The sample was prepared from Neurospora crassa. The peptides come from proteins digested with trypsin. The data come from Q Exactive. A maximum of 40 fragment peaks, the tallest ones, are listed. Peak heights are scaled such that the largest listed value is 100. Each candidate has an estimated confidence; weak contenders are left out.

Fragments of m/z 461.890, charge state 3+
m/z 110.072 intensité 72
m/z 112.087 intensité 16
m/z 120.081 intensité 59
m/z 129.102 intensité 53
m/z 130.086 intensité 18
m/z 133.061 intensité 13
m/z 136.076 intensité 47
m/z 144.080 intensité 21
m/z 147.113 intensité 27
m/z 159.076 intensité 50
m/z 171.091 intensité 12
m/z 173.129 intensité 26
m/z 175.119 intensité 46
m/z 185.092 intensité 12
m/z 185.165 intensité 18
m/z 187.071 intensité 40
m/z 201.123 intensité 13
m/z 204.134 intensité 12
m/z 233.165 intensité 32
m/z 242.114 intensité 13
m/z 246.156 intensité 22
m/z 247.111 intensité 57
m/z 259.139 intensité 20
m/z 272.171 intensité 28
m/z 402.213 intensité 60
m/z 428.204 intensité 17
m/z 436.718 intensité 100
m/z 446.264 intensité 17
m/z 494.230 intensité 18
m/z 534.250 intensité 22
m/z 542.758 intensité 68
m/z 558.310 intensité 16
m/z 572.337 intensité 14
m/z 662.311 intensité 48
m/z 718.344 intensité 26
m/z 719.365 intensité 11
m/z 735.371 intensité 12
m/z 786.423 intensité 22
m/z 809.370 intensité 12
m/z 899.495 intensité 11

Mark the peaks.
110.072 = immonium H | 112.087 = immonium R-17 | 120.081 = immonium F | 159.076 = a(2) | 175.119 = y(1) | 187.071 = b(2) | 272.171 = y(2) | 428.204 = y(6)-17^2+ | 436.718 = y(6)^2+ | 494.230 = y(7)^2+ | 534.250 = y(8)-17^2+ | 542.758 = y(8)^2+ | 558.310 = y(4)-17 | 718.344 = y(5)-17 | 735.371 = y(5)

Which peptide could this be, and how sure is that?
DAIPDHC[+57.0215]FRPR (prob. 99%)

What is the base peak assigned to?
The ion observed at m/z 436.718 is y(6)^2+. It represents the last 6 residues (HCFRPR), charge 2+.

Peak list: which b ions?
b2.